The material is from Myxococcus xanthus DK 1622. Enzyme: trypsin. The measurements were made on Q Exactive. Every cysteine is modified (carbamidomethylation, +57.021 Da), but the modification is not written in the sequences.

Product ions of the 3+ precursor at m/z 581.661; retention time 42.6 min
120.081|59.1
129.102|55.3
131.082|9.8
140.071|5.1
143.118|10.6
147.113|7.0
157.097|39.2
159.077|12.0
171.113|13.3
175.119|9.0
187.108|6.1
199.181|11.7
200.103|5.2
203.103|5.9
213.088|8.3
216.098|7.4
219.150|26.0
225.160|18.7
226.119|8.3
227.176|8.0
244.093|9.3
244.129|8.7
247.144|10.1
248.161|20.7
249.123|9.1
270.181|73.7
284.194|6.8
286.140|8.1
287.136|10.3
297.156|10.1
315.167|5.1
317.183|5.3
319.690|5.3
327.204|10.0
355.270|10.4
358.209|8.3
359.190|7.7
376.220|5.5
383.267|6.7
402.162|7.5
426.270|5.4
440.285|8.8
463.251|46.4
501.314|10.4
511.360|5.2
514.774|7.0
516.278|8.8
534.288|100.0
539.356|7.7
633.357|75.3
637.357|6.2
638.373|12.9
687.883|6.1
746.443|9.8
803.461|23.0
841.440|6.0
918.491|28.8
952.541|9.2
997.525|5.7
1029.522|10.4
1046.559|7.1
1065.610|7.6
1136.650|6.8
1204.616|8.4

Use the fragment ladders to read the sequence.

Given a precursor m/z of 581.661 and a charge of 3+, the neutral mass equals 1741.961 Da.

y series, read from the C-terminus, beginning at water plus a proton (19.018):
y1 147.113: +128.095 = K
y2 248.161: +101.048 = T
y3 376.220: +128.059 = Q
y4 463.251: +87.031 = S
y5 534.288: +71.037 = A
y6 633.357: +99.069 = V
y7 746.443: +113.086 = L/I
y8 803.461: +57.018 = G
y9 918.491: +115.030 = D
y(n) 1204.616: +286.125 = a gap that this step does not resolve
Last y ion to MH+: 538.35 = a gap that this step does not resolve

b ions read from the N-terminal end; the starting point is a proton (1.007):
b(n) 157.097: +156.090 = possibly R, or G + V
b(n) 270.181: +113.084 = L/I
b(n) 383.267: +113.086 = L/I
b(n) 440.285: +57.018 = G
b(n) 539.356: +99.071 = V
b(n) 997.525: +458.169 = a gap that this step does not resolve

These steps get as far as [gap 156.090]LLGV[gap 286.125]DGLVASQTK, leaving the gaps open. L stands for leucine or isoleucine, which have the same mass.

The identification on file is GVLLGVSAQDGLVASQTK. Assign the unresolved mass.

- GV: calculated 156.090, observed 156.090
- SAQ: calculated 286.128, observed 286.125
Calculated mass 1741.957 Da; observed 1741.961 Da.

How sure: 99%
Peak identities: y5 = 534.288, y6 = 633.357, b3 = 270.181, a2 = 129.102, y4 = 463.251, b2 = 157.097, y9 = 918.491, y8 = 803.461, y2 = 248.161, int LG = 171.113, int SA = 159.077, int LL-CO = 199.181, int LG-CO = 143.118, a4 = 355.270, y10-NH3 = 1029.522, int SAQ = 287.136, int SA-CO = 131.082, y7 = 746.443, int QD = 244.093, y5-H2O = 516.278, b5 = 440.285, int GVS = 244.129, y12 = 1204.616, int GVS-H2O = 226.119, y3-H2O = 358.209, int DGL = 286.140, int LL = 227.176, b6 = 539.356, y3-NH3 = 359.190, int SAQD = 402.162, int SQ = 216.098, y1 = 147.113, y10-H2O++ = 514.774, b4 = 383.267, int VS = 187.108, b11 = 997.525, y3 = 376.220, y6++ = 317.183, int AQ = 200.103, a6 = 511.360, int GVSA = 315.167